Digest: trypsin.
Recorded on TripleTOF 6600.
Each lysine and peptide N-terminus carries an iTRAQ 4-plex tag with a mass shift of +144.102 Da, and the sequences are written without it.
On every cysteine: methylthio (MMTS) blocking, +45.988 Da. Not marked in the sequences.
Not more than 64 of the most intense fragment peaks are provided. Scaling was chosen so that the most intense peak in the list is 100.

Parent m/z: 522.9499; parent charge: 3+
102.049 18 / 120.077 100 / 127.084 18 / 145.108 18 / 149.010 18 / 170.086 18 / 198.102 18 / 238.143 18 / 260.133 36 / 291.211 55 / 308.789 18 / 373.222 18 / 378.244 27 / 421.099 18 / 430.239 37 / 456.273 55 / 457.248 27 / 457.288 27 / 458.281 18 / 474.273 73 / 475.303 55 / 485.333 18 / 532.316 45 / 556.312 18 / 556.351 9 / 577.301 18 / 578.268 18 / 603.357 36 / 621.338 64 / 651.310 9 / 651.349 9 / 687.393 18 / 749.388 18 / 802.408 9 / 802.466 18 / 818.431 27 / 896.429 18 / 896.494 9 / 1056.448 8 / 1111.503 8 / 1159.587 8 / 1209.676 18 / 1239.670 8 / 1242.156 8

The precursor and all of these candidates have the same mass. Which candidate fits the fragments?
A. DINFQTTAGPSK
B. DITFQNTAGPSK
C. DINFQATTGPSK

Option B: DITFQNTAGPSK. Series b and y, matched ions: 7 for A, 10 for B and 6 for C.

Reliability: 99%
Interpreted peaks: whole tag 145.108 | b1 260.133 | y1 291.211 | b2 373.222 | y2 378.244 | y3-H2O 457.288 | y3-NH3 458.281 | b3 474.273 | y3 475.303 | y4 532.316 | y5 603.357 | b4 621.338 | b5 749.388